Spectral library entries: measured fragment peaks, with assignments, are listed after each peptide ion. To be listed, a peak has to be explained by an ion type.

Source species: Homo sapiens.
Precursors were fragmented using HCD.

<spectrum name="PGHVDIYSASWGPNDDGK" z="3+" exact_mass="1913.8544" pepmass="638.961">
<peaks>
  <p mass="110.072" I="0.18" ann="imm H"/>
  <p mass="129.103" I="0.13" ann="y_1-H2O"/>
  <p mass="130.087" I="0.06" ann="y_1-NH3"/>
  <p mass="136.076" I="0.76" ann="imm Y"/>
  <p mass="147.113" I="0.14" ann="y_1"/>
  <p mass="159.077" I="0.12" ann="int SA"/>
  <p mass="159.092" I="1.00" ann="imm W"/>
  <p mass="204.134" I="0.16" ann="y_2"/>
  <p mass="246.125" I="0.10" ann="int SW-CO"/>
  <p mass="274.119" I="0.12" ann="int SW"/>
  <p mass="319.161" I="0.16" ann="y_3"/>
  <p mass="323.146" I="0.10" ann="y_6++"/>
  <p mass="391.207" I="0.10" ann="b_4"/>
  <p mass="426.208" I="0.18" ann="b_8-H2O++"/>
  <p mass="488.222" I="0.16" ann="b_5-H2O"/>
  <p mass="499.176" I="0.10" ann="int PNDDG"/>
  <p mass="505.245" I="0.05" ann="b_10-H2O++"/>
  <p mass="506.239" I="0.25" ann="b_5"/>
  <p mass="619.324" I="0.18" ann="b_6"/>
  <p mass="645.285" I="0.43" ann="y_6"/>
  <p mass="702.306" I="0.87" ann="y_7"/>
  <p mass="782.380" I="0.12" ann="b_7"/>
  <p mass="851.395" I="0.13" ann="b_8-H2O"/>
  <p mass="869.412" I="0.13" ann="b_8"/>
  <p mass="888.388" I="0.28" ann="y_8"/>
  <p mass="940.443" I="0.13" ann="b_9"/>
  <p mass="975.412" I="0.15" ann="y_9"/>
  <p mass="1009.470" I="0.17" ann="b_10-H2O"/>
  <p mass="1027.485" I="0.19" ann="b_10"/>
</peaks>
</spectrum>
Reliability: firm, 99%

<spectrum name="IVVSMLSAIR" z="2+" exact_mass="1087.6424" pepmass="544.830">
<peaks>
  <p mass="86.097" I="1.00" ann="imm L/I"/>
  <p mass="104.053" I="0.08" ann="imm M"/>
  <p mass="112.088" I="0.02" ann="imm R-NH3"/>
  <p mass="141.066" I="0.02" ann="int SA-H2O"/>
  <p mass="157.134" I="0.06" ann="int AI-CO"/>
  <p mass="158.093" I="0.04" ann="y_1-NH3"/>
  <p mass="159.077" I="0.02" ann="int SA"/>
  <p mass="159.113" I="0.01" ann="int VS-CO"/>
  <p mass="169.098" I="0.03" ann="int VS-H2O"/>
  <p mass="173.128" I="0.03" ann="int LS-CO"/>
  <p mass="175.119" I="0.14" ann="y_1"/>
  <p mass="183.113" I="0.01" ann="int LS-H2O"/>
  <p mass="185.129" I="0.03" ann="int AI"/>
  <p mass="185.165" I="0.25" ann="a_2"/>
  <p mass="187.107" I="0.02" ann="int VS"/>
  <p mass="201.124" I="0.03" ann="int LS"/>
  <p mass="213.160" I="0.11" ann="b_2"/>
  <p mass="217.135" I="0.02" ann="int ML-CO"/>
  <p mass="219.080" I="0.02" ann="int SM"/>
  <p mass="245.130" I="0.01" ann="int ML"/>
  <p mass="271.176" I="0.02" ann="y_2-NH3"/>
  <p mass="288.204" I="0.02" ann="y_2"/>
  <p mass="446.271" I="0.02" ann="y_4"/>
  <p mass="559.356" I="0.02" ann="y_5"/>
  <p mass="777.430" I="0.02" ann="y_7"/>
  <p mass="876.496" I="0.02" ann="y_8"/>
</peaks>
</spectrum>
Reliability: firm, 99%

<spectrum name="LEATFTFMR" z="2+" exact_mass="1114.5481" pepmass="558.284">
<peaks>
  <p mass="120.081" I="0.17" ann="imm F"/>
  <p mass="158.095" I="0.03" ann="y_1-NH3"/>
  <p mass="173.093" I="0.03" ann="int AT"/>
  <p mass="175.119" I="0.18" ann="y_1"/>
  <p mass="215.140" I="1.00" ann="a_2"/>
  <p mass="221.129" I="0.03" ann="int TF-CO"/>
  <p mass="231.113" I="0.02" ann="int TF-H2O"/>
  <p mass="243.135" I="0.68" ann="b_2"/>
  <p mass="249.125" I="0.04" ann="int TF"/>
  <p mass="289.135" I="0.04" ann="y_2-NH3"/>
  <p mass="306.160" I="0.02" ann="y_2"/>
  <p mass="314.173" I="0.05" ann="b_3"/>
  <p mass="453.229" I="0.13" ann="y_3"/>
  <p mass="554.278" I="0.27" ann="y_4"/>
  <p mass="701.347" I="0.25" ann="y_5"/>
  <p mass="802.402" I="0.25" ann="y_6"/>
  <p mass="855.417" I="0.04" ann="y_7-H2O"/>
  <p mass="873.433" I="0.52" ann="y_7"/>
  <p mass="984.471" I="0.10" ann="y_8-H2O"/>
  <p mass="1002.473" I="0.05" ann="y_8"/>
</peaks>
</spectrum>
Reliability: firm, 99%

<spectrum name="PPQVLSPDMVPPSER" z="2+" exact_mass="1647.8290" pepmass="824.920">
<peaks>
  <p mass="167.116" I="0.04" ann="a_2"/>
  <p mass="175.117" I="0.16" ann="y_1"/>
  <p mass="195.112" I="0.06" ann="b_2"/>
  <p mass="198.123" I="0.07" ann="int PQ-CO"/>
  <p mass="200.139" I="0.08" ann="int QV-CO"/>
  <p mass="226.118" I="0.47" ann="int PQ"/>
  <p mass="228.134" I="0.07" ann="int QV"/>
  <p mass="295.175" I="0.04" ann="a_3"/>
  <p mass="305.161" I="0.06" ann="b_3-H2O"/>
  <p mass="323.171" I="0.40" ann="b_3"/>
  <p mass="325.187" I="0.34" ann="int PQV"/>
  <p mass="341.218" I="0.06" ann="int QVL"/>
  <p mass="394.244" I="0.28" ann="a_4"/>
  <p mass="422.239" I="0.42" ann="b_4"/>
  <p mass="438.270" I="0.11" ann="int PQVL"/>
  <p mass="471.218" I="0.04" ann="y_4-NH3"/>
  <p mass="488.245" I="0.08" ann="y_4"/>
  <p mass="507.328" I="0.12" ann="a_5"/>
  <p mass="525.302" I="0.09" ann="int PQVLS"/>
  <p mass="535.323" I="0.23" ann="b_5"/>
  <p mass="568.272" I="0.26" ann="y_5-NH3"/>
  <p mass="585.298" I="0.71" ann="y_5"/>
  <p mass="604.343" I="0.06" ann="b_6-H2O"/>
  <p mass="622.356" I="0.18" ann="b_6"/>
  <p mass="684.367" I="0.08" ann="y_6"/>
  <p mass="767.886" I="0.04" ann="y_14-NH3++"/>
  <p mass="776.394" I="0.10" ann="y_14++"/>
  <p mass="815.407" I="0.39" ann="y_7"/>
  <p mass="834.430" I="0.09" ann="b_8"/>
  <p mass="930.436" I="0.07" ann="y_8"/>
  <p mass="965.478" I="0.06" ann="b_9"/>
  <p mass="1027.486" I="1.00" ann="y_9"/>
  <p mass="1064.545" I="0.13" ann="b_10"/>
  <p mass="1096.506" I="0.04" ann="y_10-H2O"/>
  <p mass="1114.518" I="0.90" ann="y_10"/>
  <p mass="1209.594" I="0.04" ann="y_11-H2O"/>
  <p mass="1227.602" I="0.77" ann="y_11"/>
  <p mass="1326.670" I="0.36" ann="y_12"/>
  <p mass="1437.703" I="0.05" ann="y_13-NH3"/>
  <p mass="1454.727" I="0.14" ann="y_13"/>
  <p mass="1551.785" I="0.12" ann="y_14"/>
</peaks>
</spectrum>
Reliability: firm, 99%

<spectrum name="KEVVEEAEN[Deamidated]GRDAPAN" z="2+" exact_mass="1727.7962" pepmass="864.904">
<peaks>
  <p mass="169.096" I="0.17" ann="int AP"/>
  <p mass="240.134" I="0.48" ann="b_2-H2O"/>
  <p mass="241.116" I="0.11" ann="b_2-NH3"/>
  <p mass="258.145" I="0.32" ann="b_2"/>
  <p mass="284.123" I="0.16" ann="y_3-NH3"/>
  <p mass="301.150" I="0.51" ann="y_3"/>
  <p mass="339.200" I="0.18" ann="b_3-H2O"/>
  <p mass="357.212" I="0.48" ann="b_3"/>
  <p mass="372.187" I="0.11" ann="y_4"/>
  <p mass="428.288" I="0.18" ann="a_4"/>
  <p mass="456.281" I="0.34" ann="b_4"/>
  <p mass="585.322" I="0.22" ann="b_5"/>
  <p mass="679.316" I="0.11" ann="b_12++"/>
  <p mass="683.308" I="0.18" ann="y_7-NH3"/>
  <p mass="700.335" I="0.65" ann="y_7"/>
  <p mass="714.367" I="0.18" ann="b_6"/>
  <p mass="714.833" I="0.16" ann="b_13++"/>
  <p mass="785.397" I="0.18" ann="b_7"/>
  <p mass="798.877" I="0.36" ann="b_15++"/>
  <p mass="815.362" I="0.36" ann="y_8"/>
  <p mass="855.895" I="0.24" ann="precursor-H2O++"/>
  <p mass="856.390" I="1.00" ann="precursor-NH3++"/>
  <p mass="944.403" I="0.34" ann="y_9"/>
  <p mass="998.422" I="0.13" ann="y_10-NH3"/>
  <p mass="1015.439" I="0.60" ann="y_10"/>
  <p mass="1029.469" I="0.28" ann="b_9"/>
  <p mass="1127.463" I="0.18" ann="y_11-NH3"/>
  <p mass="1144.485" I="0.60" ann="y_11"/>
  <p mass="1255.515" I="0.13" ann="y_12-H2O"/>
  <p mass="1256.501" I="0.32" ann="y_12-NH3"/>
  <p mass="1273.527" I="0.90" ann="y_12"/>
  <p mass="1355.574" I="0.19" ann="y_13-NH3"/>
  <p mass="1357.618" I="0.19" ann="b_12"/>
  <p mass="1372.594" I="0.72" ann="y_13"/>
  <p mass="1428.654" I="0.41" ann="b_13"/>
  <p mass="1454.638" I="0.17" ann="y_14-NH3"/>
  <p mass="1471.664" I="0.41" ann="y_14"/>
  <p mass="1583.692" I="0.15" ann="y_15-NH3"/>
  <p mass="1600.706" I="0.22" ann="y_15"/>
</peaks>
</spectrum>
Reliability: firm, 99%